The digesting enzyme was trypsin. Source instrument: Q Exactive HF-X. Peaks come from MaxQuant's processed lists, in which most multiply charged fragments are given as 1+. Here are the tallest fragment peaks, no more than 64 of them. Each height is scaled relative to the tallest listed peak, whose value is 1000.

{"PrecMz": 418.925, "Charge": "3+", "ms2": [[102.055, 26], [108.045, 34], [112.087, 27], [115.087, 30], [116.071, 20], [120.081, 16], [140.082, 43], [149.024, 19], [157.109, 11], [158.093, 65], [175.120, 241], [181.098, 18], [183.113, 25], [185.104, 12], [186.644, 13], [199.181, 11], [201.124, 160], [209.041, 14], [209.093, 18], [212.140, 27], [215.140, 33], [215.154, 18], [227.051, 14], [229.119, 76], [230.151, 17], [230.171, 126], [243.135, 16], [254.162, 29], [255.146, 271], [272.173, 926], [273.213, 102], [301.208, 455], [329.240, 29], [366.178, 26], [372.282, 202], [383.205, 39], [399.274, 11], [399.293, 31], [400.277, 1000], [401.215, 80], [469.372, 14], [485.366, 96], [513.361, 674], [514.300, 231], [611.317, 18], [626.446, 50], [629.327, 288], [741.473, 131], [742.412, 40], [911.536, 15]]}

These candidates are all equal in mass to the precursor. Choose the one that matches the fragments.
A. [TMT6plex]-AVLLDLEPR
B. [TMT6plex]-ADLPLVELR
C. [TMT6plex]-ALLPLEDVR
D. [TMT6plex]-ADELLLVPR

Best fit: A
b and y ions matched to peaks: 11 for A, 2 for B, 2 for C and 3 for D.

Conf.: 99%
Peak annotations: {"b2": 400.277, "y2": 272.173, "b3": 513.361, "b1": 301.208, "y5": 629.327, "y2-NH3": 255.146, "y1": 175.120, "y4": 514.300, "a2": 372.282, "LD-CO internal": 201.124, "b5": 741.473, "tag ion": 230.171, "a1": 273.213, "a3": 485.366, "y3": 401.215, "LD internal": 229.119, "y1-NH3": 158.093, "b4": 626.446, "y6": 742.412, "y3-H2O": 383.205, "LE-CO internal": 215.140, "y2-H2O": 254.162, "immonium R-NH3": 112.087, "immonium E": 102.055, "y5-H2O": 611.317, "LE internal": 243.135, "y1-H2O": 157.109}